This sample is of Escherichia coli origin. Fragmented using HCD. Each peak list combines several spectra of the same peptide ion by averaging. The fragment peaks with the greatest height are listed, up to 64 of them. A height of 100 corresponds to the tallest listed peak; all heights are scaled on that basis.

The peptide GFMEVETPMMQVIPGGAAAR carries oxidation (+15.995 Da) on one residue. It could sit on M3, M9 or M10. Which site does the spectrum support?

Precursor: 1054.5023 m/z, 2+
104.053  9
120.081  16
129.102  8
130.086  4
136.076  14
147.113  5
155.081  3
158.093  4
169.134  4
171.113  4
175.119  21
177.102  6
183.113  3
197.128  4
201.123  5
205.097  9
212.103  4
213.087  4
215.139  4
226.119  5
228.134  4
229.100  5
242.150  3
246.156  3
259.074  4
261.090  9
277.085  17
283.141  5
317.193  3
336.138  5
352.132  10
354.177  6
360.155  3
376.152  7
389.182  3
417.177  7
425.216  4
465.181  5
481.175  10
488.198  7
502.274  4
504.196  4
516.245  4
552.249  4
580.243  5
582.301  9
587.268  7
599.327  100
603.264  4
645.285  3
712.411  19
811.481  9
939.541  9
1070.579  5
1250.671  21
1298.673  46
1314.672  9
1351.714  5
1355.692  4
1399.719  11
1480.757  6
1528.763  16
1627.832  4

It is M3, and not M9, that fits y13 at 1298.673, y14 at 1399.719 and y15 at 1528.763. Putting the modification on M3 matches y13 at 1298.673, y14 at 1399.719 and y15 at 1528.763; putting it on M10 does not. The modification is located at M3, i.e. GFM[Oxidation]EVETPMMQVIPGGAAAR.

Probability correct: 99%
Peaks accounted for: 104.05 is M immonium, 120.08 is F immonium, 155.08 is internal PG, 158.09 is y1-NH3, 175.12 is y1, 177.10 is a2, 205.10 is b2, 212.10 is internal PGG, 228.13 is internal QV, 229.10 is internal PM, 246.16 is y2, 259.07 is internal M[Oxidation]E-H2O, 277.09 is internal M[Oxidation]E, 283.14 is internal PGGA, 317.19 is y3, 352.13 is b3, 354.18 is internal PGGAA, 376.15 is internal M[Oxidation]EV, 417.18 is b4-CH4SO, 425.22 is internal PGGAAA, 481.18 is b4, 488.20 is internal PMMQ, 502.27 is y6, 516.25 is b5-CH4SO, 552.25 is a5, 580.24 is b5, 582.30 is y7-NH3, 587.27 is internal PMMQV, 599.33 is y7, 645.29 is b6-CH4SO, 712.41 is y8, 811.48 is y9, 939.54 is y10, 1070.58 is y11, 1298.67 is y13, 1399.72 is y14, 1528.76 is y15, 1627.83 is y16